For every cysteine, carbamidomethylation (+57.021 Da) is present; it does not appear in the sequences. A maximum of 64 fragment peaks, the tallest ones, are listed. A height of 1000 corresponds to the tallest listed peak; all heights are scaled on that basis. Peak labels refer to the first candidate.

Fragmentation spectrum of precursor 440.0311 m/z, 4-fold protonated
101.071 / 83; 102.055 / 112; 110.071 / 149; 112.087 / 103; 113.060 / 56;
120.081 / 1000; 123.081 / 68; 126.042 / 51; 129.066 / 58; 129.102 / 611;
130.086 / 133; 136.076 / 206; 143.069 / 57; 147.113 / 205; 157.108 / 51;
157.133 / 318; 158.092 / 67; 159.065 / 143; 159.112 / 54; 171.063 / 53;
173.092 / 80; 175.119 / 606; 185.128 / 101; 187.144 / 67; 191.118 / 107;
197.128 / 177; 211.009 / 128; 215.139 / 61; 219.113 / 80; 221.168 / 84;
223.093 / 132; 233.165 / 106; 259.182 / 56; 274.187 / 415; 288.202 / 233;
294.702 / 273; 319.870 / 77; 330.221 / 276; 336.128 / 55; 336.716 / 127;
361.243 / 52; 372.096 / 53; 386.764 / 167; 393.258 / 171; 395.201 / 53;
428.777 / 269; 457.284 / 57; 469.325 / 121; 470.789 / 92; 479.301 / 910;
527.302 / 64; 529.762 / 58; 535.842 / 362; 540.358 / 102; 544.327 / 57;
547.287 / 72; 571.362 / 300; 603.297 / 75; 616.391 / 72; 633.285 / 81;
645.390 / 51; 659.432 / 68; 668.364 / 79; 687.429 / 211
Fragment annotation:
  112.09 imm(R-NH3)
  120.08 imm(F)
  130.09 y3^3+
  157.11 y1-H2O
  157.13 int. IA-CO
  158.09 y1-NH3
  173.09 int. TA
  175.12 y1
  185.13 int. IA
  187.14 int. IT-CO
  191.12 int. AF-CO
  197.13 int. IT-H2O
  215.14 int. IT
  219.11 int. AF
  319.87 y9^3+
  336.72 y6^2+
  393.26 y7^2+
  428.78 y8^2+
  469.33 b4
  470.79 y9-NH3^2+
  479.30 y9^2+
  527.30 y5-NH3
  535.84 y10^2+
  544.33 y5
  571.36 y11^2+
  616.39 b5
  659.43 a6
  687.43 b6
Proposed peptides:
1) RKIAFAITAIKGVGRR (99%)
Error: +0.3 ppm
Intensity explained: 56%
Bond coverage: 10 of 15
Protein: Small ribosomal subunit protein uS13 (RPS18, P62269)
Position in protein: 24-39
Taxon: Homo sapiens

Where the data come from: Sample from Homo sapiens. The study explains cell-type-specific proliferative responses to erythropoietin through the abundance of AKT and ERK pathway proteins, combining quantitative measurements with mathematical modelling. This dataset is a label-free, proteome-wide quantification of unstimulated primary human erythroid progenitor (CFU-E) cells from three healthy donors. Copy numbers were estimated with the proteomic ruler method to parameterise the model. The sample was digested using trypsin. Precursors were fragmented using HCD.